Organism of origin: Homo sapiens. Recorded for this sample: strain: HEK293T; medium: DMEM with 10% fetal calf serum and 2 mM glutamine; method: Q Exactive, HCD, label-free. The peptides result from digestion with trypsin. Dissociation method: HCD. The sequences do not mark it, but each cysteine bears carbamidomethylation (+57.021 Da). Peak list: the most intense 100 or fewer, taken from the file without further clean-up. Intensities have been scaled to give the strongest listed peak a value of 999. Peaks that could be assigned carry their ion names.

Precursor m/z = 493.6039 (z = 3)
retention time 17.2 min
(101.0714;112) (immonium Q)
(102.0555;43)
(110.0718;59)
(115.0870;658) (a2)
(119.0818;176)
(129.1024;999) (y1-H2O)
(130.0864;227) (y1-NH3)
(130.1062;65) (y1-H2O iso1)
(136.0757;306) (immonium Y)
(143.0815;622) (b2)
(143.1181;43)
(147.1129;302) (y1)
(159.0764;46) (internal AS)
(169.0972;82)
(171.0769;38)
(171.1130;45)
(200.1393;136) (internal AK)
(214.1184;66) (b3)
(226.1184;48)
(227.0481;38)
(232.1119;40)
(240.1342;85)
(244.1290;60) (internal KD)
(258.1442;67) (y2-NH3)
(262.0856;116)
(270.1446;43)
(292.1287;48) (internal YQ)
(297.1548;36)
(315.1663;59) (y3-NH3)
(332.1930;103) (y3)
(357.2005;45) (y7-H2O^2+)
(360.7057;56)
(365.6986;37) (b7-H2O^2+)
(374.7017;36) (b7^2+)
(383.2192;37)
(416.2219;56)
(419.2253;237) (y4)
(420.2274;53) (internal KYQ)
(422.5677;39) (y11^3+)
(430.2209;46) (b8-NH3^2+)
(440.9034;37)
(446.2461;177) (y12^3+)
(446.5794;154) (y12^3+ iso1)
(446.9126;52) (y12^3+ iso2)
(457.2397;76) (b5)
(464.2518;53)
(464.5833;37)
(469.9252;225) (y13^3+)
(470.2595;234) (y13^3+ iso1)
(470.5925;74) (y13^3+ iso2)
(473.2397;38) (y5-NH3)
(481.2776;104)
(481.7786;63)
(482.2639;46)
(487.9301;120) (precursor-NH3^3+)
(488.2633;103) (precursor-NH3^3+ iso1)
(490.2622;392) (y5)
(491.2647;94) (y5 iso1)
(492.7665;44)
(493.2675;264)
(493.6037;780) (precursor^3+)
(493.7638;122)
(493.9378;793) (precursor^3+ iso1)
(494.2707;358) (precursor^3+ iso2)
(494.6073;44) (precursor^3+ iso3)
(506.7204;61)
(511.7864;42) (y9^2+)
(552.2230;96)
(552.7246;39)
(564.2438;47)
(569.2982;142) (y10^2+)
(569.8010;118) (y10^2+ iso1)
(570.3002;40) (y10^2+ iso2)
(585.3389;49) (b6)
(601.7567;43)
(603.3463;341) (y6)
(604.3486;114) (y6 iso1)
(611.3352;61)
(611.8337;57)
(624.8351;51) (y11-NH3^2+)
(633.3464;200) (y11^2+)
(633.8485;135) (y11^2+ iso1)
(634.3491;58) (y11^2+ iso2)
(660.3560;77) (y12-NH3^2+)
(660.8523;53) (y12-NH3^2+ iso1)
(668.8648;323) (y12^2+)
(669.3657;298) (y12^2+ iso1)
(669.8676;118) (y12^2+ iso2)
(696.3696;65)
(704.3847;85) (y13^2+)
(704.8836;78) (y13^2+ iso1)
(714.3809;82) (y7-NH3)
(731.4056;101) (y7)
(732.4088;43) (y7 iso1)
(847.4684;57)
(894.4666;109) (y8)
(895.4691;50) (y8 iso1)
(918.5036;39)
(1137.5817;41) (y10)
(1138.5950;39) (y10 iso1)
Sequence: AAAKDKYQLASGQK (confidence 0.99)
Modifications: none | Backbone bonds with an ion: 12 of 13 | Protein's organism: Homo sapiens | Neutral mass: 1477.790 Da | Order taken from the database: G12-Q13